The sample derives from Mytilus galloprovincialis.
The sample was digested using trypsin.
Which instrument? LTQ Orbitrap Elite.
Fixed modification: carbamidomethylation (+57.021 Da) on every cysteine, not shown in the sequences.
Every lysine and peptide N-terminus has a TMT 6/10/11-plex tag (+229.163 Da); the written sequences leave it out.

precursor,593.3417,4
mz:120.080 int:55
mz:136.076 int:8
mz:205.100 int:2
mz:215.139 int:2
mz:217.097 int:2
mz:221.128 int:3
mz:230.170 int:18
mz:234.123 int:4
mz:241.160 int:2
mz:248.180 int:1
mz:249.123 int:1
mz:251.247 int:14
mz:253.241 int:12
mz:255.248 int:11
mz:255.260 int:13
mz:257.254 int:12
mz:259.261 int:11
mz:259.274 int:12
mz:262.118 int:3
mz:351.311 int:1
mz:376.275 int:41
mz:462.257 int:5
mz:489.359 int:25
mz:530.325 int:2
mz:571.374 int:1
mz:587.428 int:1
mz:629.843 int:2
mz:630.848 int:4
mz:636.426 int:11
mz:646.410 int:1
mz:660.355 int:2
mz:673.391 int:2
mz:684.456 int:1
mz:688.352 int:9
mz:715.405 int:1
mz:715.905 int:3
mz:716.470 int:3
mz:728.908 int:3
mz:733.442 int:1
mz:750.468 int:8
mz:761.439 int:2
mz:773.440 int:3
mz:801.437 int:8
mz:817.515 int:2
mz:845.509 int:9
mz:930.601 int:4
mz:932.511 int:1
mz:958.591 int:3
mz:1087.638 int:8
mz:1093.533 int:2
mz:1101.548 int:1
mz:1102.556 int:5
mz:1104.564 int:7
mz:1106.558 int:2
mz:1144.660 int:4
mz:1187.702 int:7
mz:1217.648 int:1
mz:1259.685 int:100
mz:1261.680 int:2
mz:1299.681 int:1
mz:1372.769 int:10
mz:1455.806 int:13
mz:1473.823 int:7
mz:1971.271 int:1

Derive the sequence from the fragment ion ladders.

Taking the precursor at m/z 593.3417 with its charge of 4+, we get a neutral mass of 2369.338 Da.

y series, C-terminal residue first, counted from water plus a proton (19.018):
y1 376.275: +357.257 = K(+229.16)
y2 489.359: +113.084 = L/I
y3 636.426: +147.067 = F
y4 750.468: +114.042 = N
Last y ion to whole peptide (MH+): 1619.88 = a stretch of undetermined residues

b series read N-terminus first; origin at a proton (1.007):
b1 587.428: +586.421 = K(+229.16) with the terminal +229.16
b2 716.470: +129.042 = E
b3 845.509: +129.039 = E
b4 958.591: +113.082 = L/I
b5 1087.638: +129.047 = E
b6 1144.660: +57.022 = G
b7 1259.685: +115.025 = D
b8 1372.769: +113.084 = L/I
b9 1473.823: +101.054 = T

Across the two ladders, b 1473.823 to the complement of y 750.468: 147.06 = F

The spectrum is assigned to KEEIEGDLTFNFIK, calculated mass 2369.345 Da. These steps cannot tell L from I.

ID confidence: confident
Peak assignments: {"b7": 1259.685, "imm. F": 120.080, "y1": 376.275, "y2": 489.359, "tag ion": 230.170, "b9-H2O": 1455.806, "y3": 636.426, "b8": 1372.769, "b3": 845.509, "b5": 1087.638, "y4": 750.468, "b9": 1473.823, "b6": 1144.660, "a4": 930.601, "internal FN-CO": 234.123, "internal FN": 262.118, "internal TF-CO": 221.128, "b4": 958.591, "b2": 716.470, "a3": 817.515, "internal LT": 215.139, "y4-NH3": 733.442, "internal TF": 249.123, "b1": 587.428}